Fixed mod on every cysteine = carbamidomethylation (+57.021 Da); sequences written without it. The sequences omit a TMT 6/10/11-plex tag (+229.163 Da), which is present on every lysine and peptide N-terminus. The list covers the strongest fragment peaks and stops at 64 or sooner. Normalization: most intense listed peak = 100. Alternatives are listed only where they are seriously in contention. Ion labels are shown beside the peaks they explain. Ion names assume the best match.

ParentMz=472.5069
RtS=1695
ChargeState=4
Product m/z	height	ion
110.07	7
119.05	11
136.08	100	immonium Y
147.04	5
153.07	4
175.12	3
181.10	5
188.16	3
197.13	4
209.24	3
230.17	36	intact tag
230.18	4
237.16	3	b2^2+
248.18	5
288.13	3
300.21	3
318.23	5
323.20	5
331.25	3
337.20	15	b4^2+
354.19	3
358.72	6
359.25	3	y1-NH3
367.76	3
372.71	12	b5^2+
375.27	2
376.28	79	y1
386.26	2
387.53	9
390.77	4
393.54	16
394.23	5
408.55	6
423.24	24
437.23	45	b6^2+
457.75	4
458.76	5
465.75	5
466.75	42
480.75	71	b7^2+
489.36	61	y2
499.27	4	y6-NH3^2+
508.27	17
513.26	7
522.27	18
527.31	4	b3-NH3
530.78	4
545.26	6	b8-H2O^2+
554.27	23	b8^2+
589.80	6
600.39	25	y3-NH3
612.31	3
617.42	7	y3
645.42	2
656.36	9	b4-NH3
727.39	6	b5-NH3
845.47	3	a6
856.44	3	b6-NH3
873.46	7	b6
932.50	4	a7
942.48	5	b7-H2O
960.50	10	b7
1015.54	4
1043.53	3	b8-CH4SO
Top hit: SRAEAESM(ox)YQIK (0.99)
Chemical formula: C75[13C]8H137N19[15N]2O26S | Monoisotopic mass: 1885.9973 Da | From protein: Keratin, type II cytoskeletal 8 (KRT8, P05787) | Protein positions: 274-285 | Organism: Homo sapiens | Stretches of unproven order: S1-R2, A3-E4

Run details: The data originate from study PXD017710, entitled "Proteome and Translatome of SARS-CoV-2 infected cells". The material is from Homo sapiens. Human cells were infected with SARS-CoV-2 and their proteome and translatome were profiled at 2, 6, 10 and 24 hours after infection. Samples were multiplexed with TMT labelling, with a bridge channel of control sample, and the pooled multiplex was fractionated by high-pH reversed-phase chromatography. Experimental condition: run type: fraction series; material: cells; fraction: 4. Enzyme: trypsin. Mass spectrometer Q Exactive HF, fragmentation HCD.